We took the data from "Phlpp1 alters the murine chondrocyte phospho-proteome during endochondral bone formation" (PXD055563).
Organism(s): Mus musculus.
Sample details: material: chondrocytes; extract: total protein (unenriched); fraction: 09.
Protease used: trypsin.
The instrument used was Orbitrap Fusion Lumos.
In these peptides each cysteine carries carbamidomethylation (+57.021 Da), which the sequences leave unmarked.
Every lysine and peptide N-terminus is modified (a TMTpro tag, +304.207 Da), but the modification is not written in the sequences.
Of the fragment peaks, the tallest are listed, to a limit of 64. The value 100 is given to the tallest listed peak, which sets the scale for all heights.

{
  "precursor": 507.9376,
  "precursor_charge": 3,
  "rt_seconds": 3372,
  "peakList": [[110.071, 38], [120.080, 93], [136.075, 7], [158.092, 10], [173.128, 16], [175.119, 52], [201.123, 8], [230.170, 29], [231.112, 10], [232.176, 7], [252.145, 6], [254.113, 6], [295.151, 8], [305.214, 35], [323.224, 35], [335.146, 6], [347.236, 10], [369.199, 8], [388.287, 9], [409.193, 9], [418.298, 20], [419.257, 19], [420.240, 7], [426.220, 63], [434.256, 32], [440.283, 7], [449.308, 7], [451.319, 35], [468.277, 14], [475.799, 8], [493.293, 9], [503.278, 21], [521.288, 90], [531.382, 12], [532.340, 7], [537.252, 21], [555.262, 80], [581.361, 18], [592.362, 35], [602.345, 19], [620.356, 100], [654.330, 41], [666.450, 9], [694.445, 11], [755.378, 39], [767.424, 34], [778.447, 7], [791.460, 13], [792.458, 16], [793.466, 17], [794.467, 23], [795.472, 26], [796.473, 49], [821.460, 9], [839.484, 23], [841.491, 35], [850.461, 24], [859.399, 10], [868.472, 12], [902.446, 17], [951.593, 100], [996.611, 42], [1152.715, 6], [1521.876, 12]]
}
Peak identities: 175.119 y1, 369.199 y3, 426.220 y4, 555.262 y5, 654.330 y6, 755.378 y7, 902.446 y8, 434.256 b1, 521.288 b2, 620.356 b3, 767.424 b4, 868.472 b5, 158.092 y1-NH3, 295.151 y2-NH3, 409.193 y4-NH3, 537.252 y5-H2O, 503.278 b2-H2O, 602.345 b3-H2O, 850.461 b5-H2O, 493.293 a2, 592.362 a3, 173.128 int TV-CO, 201.123 int TV, 110.071 H immonium, 120.080 F immonium, 305.214 whole tag
Proposed peptide: ESVFTVEGGHR (very strong, 99%)
Mass error: +0.1 ppm
Intensity explained: 57%
Backbone bonds with an ion: 9 of 10
Species: Mus musculus